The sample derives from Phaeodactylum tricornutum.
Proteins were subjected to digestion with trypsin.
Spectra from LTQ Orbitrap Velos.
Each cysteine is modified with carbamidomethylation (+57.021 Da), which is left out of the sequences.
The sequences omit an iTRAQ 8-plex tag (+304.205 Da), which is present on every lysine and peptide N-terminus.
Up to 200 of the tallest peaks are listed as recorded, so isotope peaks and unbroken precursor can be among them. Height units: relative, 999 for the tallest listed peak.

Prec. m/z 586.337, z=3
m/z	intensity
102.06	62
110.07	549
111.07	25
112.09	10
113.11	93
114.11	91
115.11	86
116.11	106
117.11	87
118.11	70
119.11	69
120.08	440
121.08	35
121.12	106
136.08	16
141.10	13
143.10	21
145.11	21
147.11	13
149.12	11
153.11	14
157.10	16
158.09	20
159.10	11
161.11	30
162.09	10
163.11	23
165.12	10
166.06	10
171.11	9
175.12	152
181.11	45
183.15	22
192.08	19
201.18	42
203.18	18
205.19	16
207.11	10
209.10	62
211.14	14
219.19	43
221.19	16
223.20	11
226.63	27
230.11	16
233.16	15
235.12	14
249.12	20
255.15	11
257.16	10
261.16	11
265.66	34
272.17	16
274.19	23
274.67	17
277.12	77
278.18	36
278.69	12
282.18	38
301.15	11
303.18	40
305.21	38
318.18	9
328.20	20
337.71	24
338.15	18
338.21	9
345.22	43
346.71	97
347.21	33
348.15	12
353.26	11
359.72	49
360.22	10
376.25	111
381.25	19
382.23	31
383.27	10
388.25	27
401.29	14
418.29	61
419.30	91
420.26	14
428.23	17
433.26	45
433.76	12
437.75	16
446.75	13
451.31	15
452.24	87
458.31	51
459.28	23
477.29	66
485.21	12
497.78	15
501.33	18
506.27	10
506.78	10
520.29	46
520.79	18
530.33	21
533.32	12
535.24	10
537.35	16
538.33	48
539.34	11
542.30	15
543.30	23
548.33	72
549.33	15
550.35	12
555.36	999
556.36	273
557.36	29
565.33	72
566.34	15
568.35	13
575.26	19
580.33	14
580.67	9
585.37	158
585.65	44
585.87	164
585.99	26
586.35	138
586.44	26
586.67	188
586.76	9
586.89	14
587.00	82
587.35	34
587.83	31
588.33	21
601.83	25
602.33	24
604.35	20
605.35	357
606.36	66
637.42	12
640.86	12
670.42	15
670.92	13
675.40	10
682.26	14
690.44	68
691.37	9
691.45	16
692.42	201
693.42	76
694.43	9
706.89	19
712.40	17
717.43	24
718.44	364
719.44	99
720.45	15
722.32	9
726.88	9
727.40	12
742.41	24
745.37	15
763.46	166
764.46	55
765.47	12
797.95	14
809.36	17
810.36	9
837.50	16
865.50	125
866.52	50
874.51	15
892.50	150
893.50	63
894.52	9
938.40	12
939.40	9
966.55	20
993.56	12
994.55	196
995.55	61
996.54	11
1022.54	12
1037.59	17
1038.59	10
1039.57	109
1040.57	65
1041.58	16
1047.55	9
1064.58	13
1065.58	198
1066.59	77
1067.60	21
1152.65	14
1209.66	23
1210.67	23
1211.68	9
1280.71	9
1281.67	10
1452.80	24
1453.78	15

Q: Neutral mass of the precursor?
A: Using (m/z − 1.00728) × 3, the mass is 1755.989 Da.

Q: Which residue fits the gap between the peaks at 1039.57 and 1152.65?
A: The spacing of 113.08 matches leucine or isoleucine (L/I), whose residue mass is 113.08.

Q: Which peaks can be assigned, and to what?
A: 175.12 y1, 274.19 y2, 345.22 y3, 458.31 y4, 555.36 y5, 278.18 y5(2+), 692.42 y6, 346.71 y6(2+), 763.46 y7, 382.23 y7(2+), 892.50 y8, 446.75 y8(2+), 1039.57 y9, 520.29 y9(2+), 1152.65 y10, 1209.66 y11, 1280.71 y12, 640.86 y12(2+), 691.37 y13(2+), 376.25 b1, 477.29 b2, 548.33 b3, 605.35 b4, 718.44 b5, 865.50 b6, 994.55 b7, 1065.58 b8, 601.83 b9(2+), 706.89 b11(2+), 742.41 b12(2+), 158.09 y1-17, 257.16 y2-17, 328.20 y3-17, 538.33 y5-17, 675.40 y6-17, 437.75 y8-18(2+), 1022.54 y9-17, 459.28 b2-18, 530.33 b3-18, 1281.67 b10-18, 690.44 a5, 966.55 a7, 1037.59 a8, 580.33 prec-18(3+), 171.11 internal GL, 181.11 internal AH-28, 183.15 internal PL-28, 209.10 internal AH, 211.14 internal PL, 230.11 internal TAG, 233.16 internal LF-28, 235.12 internal HP, 249.12 internal FE-28, 261.16 internal LF, 277.12 internal FE, 282.18 internal PLA, 318.18 internal GLF, 338.15 internal EAH, 348.15 internal FEA, 381.25 internal PLAV, 485.21 internal FEAH, 102.06 immonium E, 110.07 immonium H, 112.09 immonium R-17, 305.21 cleaved tag, 113.11 tag reporter, 114.11 tag reporter, 115.11 tag reporter, 116.11 tag reporter, 117.11 tag reporter, 118.11 tag reporter, 119.11 tag reporter, 121.12 tag reporter, 111.07 immonium H isotope, 278.69 y5(2+) isotope, 347.21 y6(2+) isotope, 520.79 y9(2+) isotope, 549.33 b3 isotope, 556.36 y5 isotope, 557.36 y5 2nd isotope, 580.67 prec-18(3+) isotope, 602.33 b9(2+) isotope, 606.36 b4 isotope, 693.42 y6 isotope, 719.44 b5 isotope, 720.45 b5 2nd isotope, 764.46 y7 isotope, 765.47 y7 2nd isotope, 866.52 b6 isotope, 893.50 y8 isotope, 995.55 b7 isotope, 996.54 b7 2nd isotope, 1038.59 a8 isotope, 1040.57 y9 isotope, 1041.58 y9 2nd isotope, 1066.59 b8 isotope, 1210.67 y11 isotope, 1211.68 y11 2nd isotope

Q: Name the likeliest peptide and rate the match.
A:
* ATAGLFEAHPLAVR, probability 0.99

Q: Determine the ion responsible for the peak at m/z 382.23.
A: Assignment for m/z 382.23: y7(2+), i.e. the last 7 residues (AHPLAVR), charge 2+.

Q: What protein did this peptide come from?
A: histone deacetylase (PHATRDRAFT_50482, B7GE87), residues 513 to 526.